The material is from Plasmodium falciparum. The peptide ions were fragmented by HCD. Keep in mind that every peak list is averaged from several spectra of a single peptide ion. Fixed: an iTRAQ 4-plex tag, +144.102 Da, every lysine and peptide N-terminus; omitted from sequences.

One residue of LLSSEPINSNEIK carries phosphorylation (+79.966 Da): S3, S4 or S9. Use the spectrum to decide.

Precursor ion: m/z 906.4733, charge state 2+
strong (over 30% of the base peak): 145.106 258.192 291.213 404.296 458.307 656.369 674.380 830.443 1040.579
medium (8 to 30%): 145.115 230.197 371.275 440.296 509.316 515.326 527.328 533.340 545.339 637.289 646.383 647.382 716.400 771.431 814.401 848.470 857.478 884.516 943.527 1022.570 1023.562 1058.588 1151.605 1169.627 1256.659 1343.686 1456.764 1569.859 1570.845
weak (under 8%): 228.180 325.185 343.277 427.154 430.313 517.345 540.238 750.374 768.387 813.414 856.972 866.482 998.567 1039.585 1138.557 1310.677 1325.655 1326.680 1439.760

The site is S9, that is, LLSSEPINS[Phospho]NEIK. On the basis of b4+ at 545.339, b5+ at 674.380 and b6+ at 771.431, the site that fits is S9, not S4. Supporting ion data: b3+ at 458.307, b4+ at 545.339 and b5+ at 674.380. Fit: S9, not S3.

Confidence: high
What each peak is: 1040.579 -> y8-H3PO4+, 291.213 -> y1+, 674.380 -> b5+, 258.192 -> b1+, 830.443 -> y6-H3PO4+, 404.296 -> y2+, 145.106 -> cleaved tag, 656.369 -> b5-H2O+, 458.307 -> b3+, 371.275 -> b2+, 716.400 -> y5-H3PO4+, 527.328 -> b4-H2O+, 857.478 -> precursor-H3PO4++, 440.296 -> b3-H2O+, 647.382 -> y4+, 545.339 -> b4+, 230.197 -> a1+, 646.383 -> a5+, 1256.659 -> y10-H3PO4+, 1343.686 -> y11-H3PO4+, 771.431 -> b6+, 1456.764 -> y12-H3PO4+, 533.340 -> y3+, 515.326 -> y3-H2O+, 943.527 -> y7-H3PO4+, 884.516 -> b7+, 1169.627 -> y9-H3PO4+, 430.313 -> a3+, 1138.557 -> y8+, 325.185 -> int. PIN, 998.567 -> b8+, 517.345 -> a4+, 343.277 -> a2+